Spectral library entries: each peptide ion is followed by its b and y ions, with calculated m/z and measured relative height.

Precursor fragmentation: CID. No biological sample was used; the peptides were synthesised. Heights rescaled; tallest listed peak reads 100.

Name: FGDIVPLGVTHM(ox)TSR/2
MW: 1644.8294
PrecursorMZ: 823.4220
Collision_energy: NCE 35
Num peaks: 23
320.1241 12 b3
433.2082 7 b4
510.2341 2 y4
532.2766 19 b5
557.7873 14 y10^2
607.3215 8 y11^2
629.3293 2 b6
647.2930 6 y5
663.8635 8 y12^2
692.8501 2 b13^2
721.3770 1 y13^2
742.4134 4 b7
748.3406 16 y6
749.8878 6 y14^2
799.4349 2 b8
847.4091 3 y7
898.5033 4 b9
904.4305 10 y8
999.5510 1 b10
1017.5146 2 y9
1114.5674 100 y10
1136.6099 2 b11
1213.6357 6 y11

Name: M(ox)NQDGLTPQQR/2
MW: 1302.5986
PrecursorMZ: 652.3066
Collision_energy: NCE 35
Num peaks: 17
262.0856 4 b2
303.1775 3 y2
390.1442 5 b3
431.2361 1 y3
505.1711 10 b4
521.7675 1 y9^2
528.2889 100 y4
562.1926 2 b5
629.3365 51 y5
675.2767 13 b6
742.4206 8 y6
776.3243 28 b7
799.4421 16 y7
914.4690 14 y8
1001.4357 1 b9
1042.5276 5 y9
1129.4943 2 b10

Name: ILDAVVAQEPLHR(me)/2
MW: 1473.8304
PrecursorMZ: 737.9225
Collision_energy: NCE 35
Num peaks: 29
227.1754 1 b2
326.1935 5 y2
342.2024 8 b3
397.2194 2 y6^2
413.2395 10 b4
432.7379 2 y7^2
439.2776 3 y3
482.2722 7 y8^2
512.3079 24 b5
531.8063 6 y9^2
536.3303 61 y4
567.3250 17 y10^2
611.3763 13 b6
624.8384 19 y11^2
643.8588 2 b12^2
665.3729 45 y5
681.3804 9 y12^2
682.4134 21 b7
793.4315 54 y6
810.4720 9 b8
864.4686 96 y7
939.5146 18 b9
963.5370 100 y8
1036.5674 1 b10
1062.6055 17 y9
1133.6426 2 y10
1149.6514 3 b11
1248.6696 2 y11
1286.7103 14 b12

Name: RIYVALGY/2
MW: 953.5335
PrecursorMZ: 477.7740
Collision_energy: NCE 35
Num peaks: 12
182.0812 37 y1
239.1026 62 y2
352.1867 20 y3
358.7263 2 b6^2
387.2371 21 b7^2
423.2238 10 y4
433.2558 4 b3
522.2922 3 y5
532.3242 12 b4
603.3613 28 b5
716.4454 100 b6
773.4669 62 b7

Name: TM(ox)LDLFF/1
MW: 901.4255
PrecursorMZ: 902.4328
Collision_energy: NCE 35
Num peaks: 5
362.1744 3 b3
477.2014 15 b4
590.2854 30 b5
654.3497 4 y5
737.3538 100 b6

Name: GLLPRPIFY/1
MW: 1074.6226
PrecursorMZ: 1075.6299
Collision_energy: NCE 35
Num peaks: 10
329.1496 9 y2
537.3508 50 b5
539.2864 30 y4
634.4035 6 b6
695.3875 2 y5
747.4875 45 b7
792.4403 51 y6
894.5560 100 b8
905.5244 6 y7
1018.6084 3 y8

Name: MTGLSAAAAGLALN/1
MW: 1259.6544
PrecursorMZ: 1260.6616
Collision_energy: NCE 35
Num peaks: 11
629.3617 5 y7
700.3988 2 y8
703.3444 5 b8
771.4359 4 y9
774.3815 8 b9
831.4029 10 b10
944.4870 33 b11
1015.5241 54 b12
1028.5735 2 y12
1128.6082 100 b13
1129.6212 4 y13

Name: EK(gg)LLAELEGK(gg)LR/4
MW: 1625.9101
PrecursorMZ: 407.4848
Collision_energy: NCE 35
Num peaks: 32
175.1190 2 y1
243.1396 5 b3^2
265.6741 1 y3^2
277.1678 49 y6^3
288.2030 9 y2
294.1848 18 y4^2
299.6816 6 b4^2
320.1821 6 y7^3
335.2001 4 b5^2
343.8611 36 y8^3
358.7061 11 y5^2
372.1878 9 b2
381.5558 32 y9^3
399.7214 8 b6^2
415.2481 22 y6^2
419.2505 9 y10^3
447.2454 5 b10^3
456.2635 4 b7^2
479.7694 42 y7^2
485.2718 5 b3
499.9631 1 y11^3
515.2880 100 y8^2
520.7848 3 b8^2
530.3409 1 y3
571.8300 23 y9^2
587.3624 9 y4
598.3559 2 b4
628.3721 4 y10^2
669.3930 3 b5
716.4050 6 y5
798.4356 2 b6
829.4890 1 y6